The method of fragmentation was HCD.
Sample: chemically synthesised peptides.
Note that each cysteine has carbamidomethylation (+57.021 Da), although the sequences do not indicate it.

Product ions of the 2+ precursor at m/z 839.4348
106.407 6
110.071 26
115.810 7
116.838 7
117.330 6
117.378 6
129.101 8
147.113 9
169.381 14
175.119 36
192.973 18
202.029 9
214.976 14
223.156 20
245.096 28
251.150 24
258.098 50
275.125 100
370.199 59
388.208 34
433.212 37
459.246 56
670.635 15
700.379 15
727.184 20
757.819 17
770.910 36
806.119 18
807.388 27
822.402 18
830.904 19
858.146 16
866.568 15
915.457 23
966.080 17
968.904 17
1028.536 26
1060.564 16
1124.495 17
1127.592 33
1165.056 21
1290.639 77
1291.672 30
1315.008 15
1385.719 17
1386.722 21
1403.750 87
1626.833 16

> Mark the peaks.
y1 +R = 175.12, y3 +HF = 459.25, y7 = 915.46, y8 +L = 1028.54, y9 +V = 1127.59, y10 +Y = 1290.64, y11 +I = 1403.75, y12 2+ +H = 770.91, b2 +HH = 275.13, b3 +I = 388.21, y11-H2O = 1385.72, y11-NH3 = 1386.72, b3-H2O = 370.20, precursor-NH3 2+ = 830.90, int. HI-CO = 223.16, int. HI = 251.15, imm H = 110.07

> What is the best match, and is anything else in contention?
HHIYVLNQVDHFR (confidence 0.99)

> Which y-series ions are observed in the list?
y1, y3, y7, y8, y9, y10, y11 and y12.

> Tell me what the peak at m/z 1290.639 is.
That peak, m/z 1290.639, is y10: the last 10 residues (YVLNQVDHFR), charge 1+.